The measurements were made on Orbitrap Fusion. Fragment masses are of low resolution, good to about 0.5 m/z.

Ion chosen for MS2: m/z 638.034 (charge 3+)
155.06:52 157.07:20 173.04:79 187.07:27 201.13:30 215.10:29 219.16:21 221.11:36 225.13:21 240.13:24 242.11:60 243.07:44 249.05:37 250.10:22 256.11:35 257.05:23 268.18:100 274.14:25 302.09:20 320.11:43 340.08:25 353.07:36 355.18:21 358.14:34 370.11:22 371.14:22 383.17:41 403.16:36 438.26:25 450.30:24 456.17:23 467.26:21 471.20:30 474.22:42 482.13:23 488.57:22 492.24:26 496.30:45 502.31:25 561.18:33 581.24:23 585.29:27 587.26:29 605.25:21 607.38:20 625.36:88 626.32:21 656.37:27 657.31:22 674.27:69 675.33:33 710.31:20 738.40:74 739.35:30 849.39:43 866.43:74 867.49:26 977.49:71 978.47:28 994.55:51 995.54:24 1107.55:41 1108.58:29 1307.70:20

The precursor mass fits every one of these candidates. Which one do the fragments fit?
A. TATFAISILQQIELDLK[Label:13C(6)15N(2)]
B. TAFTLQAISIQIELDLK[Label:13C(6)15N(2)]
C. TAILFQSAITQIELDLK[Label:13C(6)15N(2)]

Select A (TATFAISILQQIELDLK[Label:13C(6)15N(2)]).

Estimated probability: 0.99
Interpreted peaks: 268.18 (y2); 625.36 (y5); 173.04 (b2); 738.40 (y6); 866.43 (y7); 674.27 (b7-18); 155.06 (y1); 994.55 (y8); 496.30 (y4); 474.22 (b5-18); 1107.55 (y9); 383.17 (y3); 403.16 (b8^2 or b4-18); 256.11 (b3-18); 675.33 (b7-18+i); 739.35 (y6+i); 587.26 (b6-18); 1108.58 (y9+i); 492.24 (b5); 867.49 (y7+i); 274.14 (b3); 995.54 (y8+i); 626.32 (y5+i); 605.25 (b6); 607.38 (y5-18); 1307.70 (y11)